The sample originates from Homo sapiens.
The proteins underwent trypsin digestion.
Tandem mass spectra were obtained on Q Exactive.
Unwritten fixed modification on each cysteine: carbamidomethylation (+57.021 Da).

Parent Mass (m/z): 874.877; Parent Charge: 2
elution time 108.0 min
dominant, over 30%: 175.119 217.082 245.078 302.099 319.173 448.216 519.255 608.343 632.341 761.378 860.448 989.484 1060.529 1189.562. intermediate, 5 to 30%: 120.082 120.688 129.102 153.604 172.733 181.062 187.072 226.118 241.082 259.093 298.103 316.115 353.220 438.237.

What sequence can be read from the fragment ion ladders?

The neutral mass calculated from the precursor m/z 874.877 and charge 2+ is 1747.739 Da.

y series | from C-terminus | start H2O + H+ (19.018):
y1 175.119: +156.101 = R
y3 319.173: +144.054 = maybe G + S; order not shown
y4 448.216: +129.043 = E
y5 519.255: +71.039 = A
y6 632.341: +113.086 = L/I
y7 761.378: +129.037 = E
y8 860.448: +99.070 = V
y9 989.484: +129.036 = E
y10 1060.529: +71.045 = A
y11 1189.562: +129.033 = E
Whole peptide (MH+) minus the last y ion: 559.18 = residues not identified by this step

b series | from N-terminus | start H+ (1.007):
b2 245.078: +244.071 = maybe D + E, or M(+15.99) + P; order not shown
b3 302.099: +57.021 = G

From b 302.099, y 1189.562 and the neutral mass: 258.09 = possibly E + E

The steps fix [244.071]G[258.09]EAEVELAE[144.054]R, where a mass stands for residues that they leave open. Read L as L or I.

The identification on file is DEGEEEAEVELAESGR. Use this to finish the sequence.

The gap of 244.071 is DE, calculated 244.070.
The gap of 258.09 is EE, calculated 258.085.
The gap of 144.054 is SG, calculated 144.053.
The whole peptide comes to 1747.738 Da, against 1747.739 measured.

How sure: 99%
Interpreted peaks:
y1: 175.119
EG internal: 187.072
a2: 217.082
EE-H2O internal: 241.082
b2: 245.078
EE internal: 259.093
EGE-H2O internal: 298.103
b3: 302.099
EGE internal: 316.115
y3: 319.173
y4: 448.216
y5: 519.255
y6: 632.341
y7: 761.378
y8: 860.448
y9: 989.484
y10: 1060.529
y11: 1189.562